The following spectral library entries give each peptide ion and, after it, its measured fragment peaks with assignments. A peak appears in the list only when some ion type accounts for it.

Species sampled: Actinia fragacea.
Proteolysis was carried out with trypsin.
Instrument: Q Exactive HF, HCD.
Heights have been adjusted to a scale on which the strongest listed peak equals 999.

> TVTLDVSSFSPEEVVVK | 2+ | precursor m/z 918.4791
129.102 171 y1-H2O
147.112 263 y1
173.128 397 a2
201.123 582 b2
284.160 310 b3-H2O
302.170 393 b3
330.165 537 internal TLD
512.269 247 b5-H2O
530.280 209 b5
799.452 295 y7
886.480 455 y8
1033.548 288 y9
1120.581 294 y10
1207.616 999 y11
1306.692 239 y12
1421.703 398 y13
1534.799 178 y14
Estimated confidence: firm

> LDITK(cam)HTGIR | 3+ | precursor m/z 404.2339
110.071 340 Imm-H
175.118 456 y1
201.122 864 a2
229.117 422 b2
345.223 251 y3
384.726 267 y6++
426.244 189 y7-H2O++
435.249 565 y7++
446.270 468 y4
491.790 389 y8++
549.304 583 y9++
583.328 999 y5
768.442 250 y6
869.491 366 y7
Estimated confidence: good